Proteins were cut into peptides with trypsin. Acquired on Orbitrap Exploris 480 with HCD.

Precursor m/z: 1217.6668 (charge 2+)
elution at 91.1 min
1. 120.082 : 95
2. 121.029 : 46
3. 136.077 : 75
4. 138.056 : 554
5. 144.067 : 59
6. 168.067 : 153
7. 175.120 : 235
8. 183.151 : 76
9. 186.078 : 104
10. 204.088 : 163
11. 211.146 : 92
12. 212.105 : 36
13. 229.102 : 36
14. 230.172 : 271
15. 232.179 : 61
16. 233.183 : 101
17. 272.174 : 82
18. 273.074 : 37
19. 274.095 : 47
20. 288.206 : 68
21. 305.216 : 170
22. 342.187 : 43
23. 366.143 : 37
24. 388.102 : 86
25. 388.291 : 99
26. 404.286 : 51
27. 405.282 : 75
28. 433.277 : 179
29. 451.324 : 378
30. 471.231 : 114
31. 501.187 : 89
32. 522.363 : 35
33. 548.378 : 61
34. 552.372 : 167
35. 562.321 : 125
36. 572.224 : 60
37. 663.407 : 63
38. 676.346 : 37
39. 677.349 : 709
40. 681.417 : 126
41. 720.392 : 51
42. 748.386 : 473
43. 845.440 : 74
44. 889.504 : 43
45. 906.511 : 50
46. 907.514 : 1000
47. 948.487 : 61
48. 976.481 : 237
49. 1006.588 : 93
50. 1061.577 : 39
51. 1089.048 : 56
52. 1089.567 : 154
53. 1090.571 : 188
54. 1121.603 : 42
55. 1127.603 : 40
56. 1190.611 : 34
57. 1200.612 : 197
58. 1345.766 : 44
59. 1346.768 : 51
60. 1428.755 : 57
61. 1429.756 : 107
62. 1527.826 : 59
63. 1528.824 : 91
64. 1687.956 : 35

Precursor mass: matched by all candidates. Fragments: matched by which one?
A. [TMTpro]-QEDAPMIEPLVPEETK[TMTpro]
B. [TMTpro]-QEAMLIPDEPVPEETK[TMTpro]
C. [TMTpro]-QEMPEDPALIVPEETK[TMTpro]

Option A.

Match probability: 99%
Explained peaks: 183.151: internal PL-28 | 211.146: internal PL | 229.102: internal PM | 305.216: cleaved tag | 342.187: internal PMI | 405.282: a1 | 433.277: b1 | 451.324: y1 | 471.231: internal PMIE | 552.372: y2 | 562.321: b2 | 663.407: y3-18 | 677.349: b3 | 681.417: y3 | 720.392: a4 | 748.386: b4 | 845.440: b5 | 889.504: y5-18 | 907.514: y5 | 948.487: a6 | 976.481: b6 | 1006.588: y6 | 1061.577: a7 | 1089.567: b7 | 1090.571: b7 iso1 | 1345.766: y9 | 1346.768: y9 iso1 | 1428.755: b10 | 1527.826: b11 | 1528.824: b11 iso1